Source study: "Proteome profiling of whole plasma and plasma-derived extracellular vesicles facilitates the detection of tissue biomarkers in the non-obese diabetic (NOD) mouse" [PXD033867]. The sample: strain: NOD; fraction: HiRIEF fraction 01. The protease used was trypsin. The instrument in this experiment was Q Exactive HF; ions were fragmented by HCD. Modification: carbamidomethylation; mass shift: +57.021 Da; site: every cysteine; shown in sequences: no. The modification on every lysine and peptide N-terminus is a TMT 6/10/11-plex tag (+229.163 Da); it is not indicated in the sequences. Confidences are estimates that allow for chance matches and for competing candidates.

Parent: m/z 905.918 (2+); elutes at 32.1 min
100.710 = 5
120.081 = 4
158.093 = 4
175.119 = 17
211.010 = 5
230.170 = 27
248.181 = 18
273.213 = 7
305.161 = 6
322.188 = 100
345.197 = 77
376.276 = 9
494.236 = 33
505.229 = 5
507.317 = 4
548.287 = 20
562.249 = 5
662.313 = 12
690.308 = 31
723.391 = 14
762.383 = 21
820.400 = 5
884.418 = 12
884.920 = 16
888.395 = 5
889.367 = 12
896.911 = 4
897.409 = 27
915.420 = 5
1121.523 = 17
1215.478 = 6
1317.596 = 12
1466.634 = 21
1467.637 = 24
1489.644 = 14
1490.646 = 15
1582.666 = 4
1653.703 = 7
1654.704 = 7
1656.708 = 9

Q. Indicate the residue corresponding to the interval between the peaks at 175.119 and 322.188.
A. A difference of 147.069 is observed; it matches phenylalanine (F), residue mass 147.068.

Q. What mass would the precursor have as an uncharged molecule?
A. 1809.821 Da = 2 × (m/z − 1.00728).

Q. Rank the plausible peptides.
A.
1. N[Deamidated]CGQPQSLSN[Deamidated]GDFR, probability 99%

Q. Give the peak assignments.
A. {"y1 +R": 175.119, "y2 +F": 322.188, "y4 +GD": 494.236, "y10": 1121.523, "y13 +CGQ": 1466.634, "b1 +N[Deamidated]": 345.197, "b2 +C": 505.229, "b3 +G": 562.249, "b4 +Q": 690.308, "b6 +PQ": 915.420, "b10": 1317.596, "b12 +GD": 1489.644, "y1-NH3": 158.093, "y2-NH3": 305.161, "a4": 662.313, "parent-H2O++": 896.911, "parent-NH3++": 897.409, "imm(F)": 120.081, "intact tag": 230.170, "y13 isotope": 1467.637, "b12 isotope": 1490.646}

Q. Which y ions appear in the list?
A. y1, y2, y4, y10 and y13.